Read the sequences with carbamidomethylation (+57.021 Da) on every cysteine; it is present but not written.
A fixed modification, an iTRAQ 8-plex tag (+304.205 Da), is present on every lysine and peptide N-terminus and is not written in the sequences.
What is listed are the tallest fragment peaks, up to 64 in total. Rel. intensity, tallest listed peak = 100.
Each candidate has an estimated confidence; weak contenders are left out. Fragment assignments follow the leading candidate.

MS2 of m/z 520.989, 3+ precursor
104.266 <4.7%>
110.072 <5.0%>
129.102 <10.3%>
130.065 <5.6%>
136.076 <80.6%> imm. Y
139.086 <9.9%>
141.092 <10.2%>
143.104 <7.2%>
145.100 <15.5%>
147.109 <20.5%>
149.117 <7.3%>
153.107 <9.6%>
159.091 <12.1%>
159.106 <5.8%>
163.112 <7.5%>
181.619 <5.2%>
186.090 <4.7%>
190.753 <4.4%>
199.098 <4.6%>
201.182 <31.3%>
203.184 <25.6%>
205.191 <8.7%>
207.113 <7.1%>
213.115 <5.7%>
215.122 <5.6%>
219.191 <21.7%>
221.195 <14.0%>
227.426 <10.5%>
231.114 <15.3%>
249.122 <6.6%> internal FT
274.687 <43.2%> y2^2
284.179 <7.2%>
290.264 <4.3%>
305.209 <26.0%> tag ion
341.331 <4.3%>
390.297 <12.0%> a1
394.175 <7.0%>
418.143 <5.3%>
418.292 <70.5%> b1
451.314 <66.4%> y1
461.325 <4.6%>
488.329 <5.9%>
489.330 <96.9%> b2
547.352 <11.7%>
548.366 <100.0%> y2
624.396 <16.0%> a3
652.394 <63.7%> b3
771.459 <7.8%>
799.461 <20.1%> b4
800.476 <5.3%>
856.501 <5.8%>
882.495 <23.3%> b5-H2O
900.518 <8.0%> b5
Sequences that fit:
  IAYFTLPK: confident
Modified residues: only the fixed ones | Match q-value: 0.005 | Neutral mass: 1559.945 Da | Residues whose order the peaks leave open: none

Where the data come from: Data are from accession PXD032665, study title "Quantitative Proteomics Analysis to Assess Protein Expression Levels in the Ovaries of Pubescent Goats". The analysed material came from Capra hircus. Experimental condition: strain: Anhui white goat; material: ovary; itraq mix: prepubertal and pubertal ovaries. For digestion, trypsin was used. Instrument: Q Exactive HF.